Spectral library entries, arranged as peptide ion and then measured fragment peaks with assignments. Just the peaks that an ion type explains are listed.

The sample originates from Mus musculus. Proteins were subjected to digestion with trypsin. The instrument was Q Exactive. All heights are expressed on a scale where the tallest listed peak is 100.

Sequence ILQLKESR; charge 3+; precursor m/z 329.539
(84.04, 5) [immonium E-H2O];
(84.08, 18) [immonium K-NH3];
(86.10, 100) [immonium L/I];
(101.07, 3) [immonium Q];
(158.09, 2) [y1-NH3];
(175.12, 5) [y1];
(242.15, 7) [internal LQ];
(262.15, 9) [y2];
(371.71, 7) [y6-H2O^2];
(372.21, 9) [y6-NH3^2];
(391.19, 4) [y3];
(437.26, 3) [y7^2];
(519.29, 8) [y4];
(632.37, 13) [y5]
Confidence: 98%

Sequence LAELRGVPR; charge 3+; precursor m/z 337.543
(72.08, 15) [immonium V];
(84.04, 8) [immonium E-H2O];
(86.10, 100) [immonium L/I];
(102.06, 4) [immonium E];
(112.09, 4) [immonium R-NH3];
(157.13, 6) [a2];
(175.12, 9) [y1];
(185.13, 4) [b2];
(197.13, 3) [internal VP];
(255.15, 6) [y2-NH3];
(272.17, 6) [y2];
(284.17, 3) [y5-NH3^2];
(349.23, 22) [y6^2];
(413.75, 6) [y7^2];
(428.26, 6) [y4];
(449.26, 23) [y8^2];
(680.41, 5) [y6-NH3]
Confidence: 99%